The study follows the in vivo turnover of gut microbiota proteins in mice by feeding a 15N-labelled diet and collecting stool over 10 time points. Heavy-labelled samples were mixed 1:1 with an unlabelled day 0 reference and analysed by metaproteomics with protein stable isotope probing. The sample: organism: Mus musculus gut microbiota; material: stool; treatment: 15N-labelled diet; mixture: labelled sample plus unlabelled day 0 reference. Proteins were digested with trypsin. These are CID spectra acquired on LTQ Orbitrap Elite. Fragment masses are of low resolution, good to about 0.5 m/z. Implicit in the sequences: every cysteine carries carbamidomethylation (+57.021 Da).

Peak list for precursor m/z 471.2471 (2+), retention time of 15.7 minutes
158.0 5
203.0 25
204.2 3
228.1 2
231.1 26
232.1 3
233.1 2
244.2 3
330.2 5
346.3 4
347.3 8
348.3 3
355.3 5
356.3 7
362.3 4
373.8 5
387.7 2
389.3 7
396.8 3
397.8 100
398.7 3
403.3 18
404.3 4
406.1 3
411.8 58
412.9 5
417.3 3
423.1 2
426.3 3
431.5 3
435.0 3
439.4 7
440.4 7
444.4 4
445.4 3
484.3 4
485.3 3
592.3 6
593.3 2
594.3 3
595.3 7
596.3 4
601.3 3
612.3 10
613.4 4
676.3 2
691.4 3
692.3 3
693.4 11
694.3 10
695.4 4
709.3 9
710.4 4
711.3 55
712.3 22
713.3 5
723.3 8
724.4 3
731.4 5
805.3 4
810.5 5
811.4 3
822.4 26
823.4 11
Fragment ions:
y4: 484.3
y5: 612.3
y6: 711.3
y7: 810.5
b2: 231.1
b6: 709.3
b7: 822.4
b7++: 411.8
y5-H2O: 594.3
y6-H2O: 693.4
b6-NH3: 692.3
b7-NH3: 805.3
a2: 203.0
y5 isotope: 613.4
b6 isotope: 710.4
y6 isotope: 712.3
y7 isotope: 811.4
b7 isotope: 823.4
Call: MVVQHNLT [0.99]
Chemical formula: C40H68N12O12S
Calculated mass: 940.4800 Da
Matched intensity: 48%
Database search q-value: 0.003
Observed mass: 940.480 Da
Peptide ends: one end was not made by the enzyme
Stretches of unproven order: H5-N6